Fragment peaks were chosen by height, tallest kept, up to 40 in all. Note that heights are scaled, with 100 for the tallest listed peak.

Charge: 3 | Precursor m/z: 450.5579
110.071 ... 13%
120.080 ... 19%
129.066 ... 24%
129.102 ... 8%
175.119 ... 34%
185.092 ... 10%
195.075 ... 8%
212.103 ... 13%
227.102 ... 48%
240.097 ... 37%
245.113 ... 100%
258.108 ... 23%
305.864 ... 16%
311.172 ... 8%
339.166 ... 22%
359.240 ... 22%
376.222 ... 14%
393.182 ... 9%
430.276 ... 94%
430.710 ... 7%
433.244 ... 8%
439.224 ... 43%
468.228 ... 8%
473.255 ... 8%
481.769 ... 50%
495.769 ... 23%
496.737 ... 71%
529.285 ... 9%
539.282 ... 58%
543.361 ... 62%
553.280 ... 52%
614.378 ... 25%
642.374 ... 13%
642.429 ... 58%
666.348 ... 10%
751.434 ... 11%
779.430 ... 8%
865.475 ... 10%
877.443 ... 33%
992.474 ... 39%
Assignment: DPNHFRPAGLPE
Probability correct: 0.55
Fragment ions:
110.071 ... 13% "imm(H)"
120.080 ... 19% "imm(F)"
129.066 ... 24% "unknown"
129.102 ... 8% "unknown"
175.119 ... 34% "unknown"
185.092 ... 10% "a(2)"
195.075 ... 8% "b(2)-H2O"
212.103 ... 13% "unknown"
227.102 ... 48% "y(2)-H2O"
240.097 ... 37% "unknown"
245.113 ... 100% "y(2)"
258.108 ... 23% "unknown"
305.864 ... 16% "unknown"
311.172 ... 8% "unknown"
339.166 ... 22% "unknown"
359.240 ... 22% "unknown"
376.222 ... 14% "unknown"
393.182 ... 9% "unknown"
430.276 ... 94% "unknown"
430.710 ... 7% "unknown"
433.244 ... 8% "unknown"
439.224 ... 43% "unknown"
468.228 ... 8% "b(8)(2+)"
473.255 ... 8% "unknown"
481.769 ... 50% "unknown"
495.769 ... 23% "unknown"
496.737 ... 71% "b(9)(2+)"
529.285 ... 9% "unknown"
539.282 ... 58% "unknown"
543.361 ... 62% "unknown"
553.280 ... 52% "b(10)(2+)"
614.378 ... 25% "unknown"
642.374 ... 13% "unknown"
642.429 ... 58% "unknown"
666.348 ... 10% "unknown"
751.434 ... 11% "unknown"
779.430 ... 8% "unknown"
865.475 ... 10% "unknown"
877.443 ... 33% "unknown"
992.474 ... 39% "b(9)"

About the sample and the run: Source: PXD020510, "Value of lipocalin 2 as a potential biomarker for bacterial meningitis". Origin (species): Homo sapiens. Discovery proteomics of cerebrospinal fluid from adults with bacterial meningitis, tuberculous meningitis, encephalitis or non-CNS infections, to find protein biomarkers that identify the cause of CNS infection. Candidates (lipocalin 2) were then validated by ELISA in an independent cohort. Conditions of this sample: material: cerebrospinal fluid. Proteolytic enzyme: trypsin. The mass spectrometer used for acquisition was Q Exactive HF.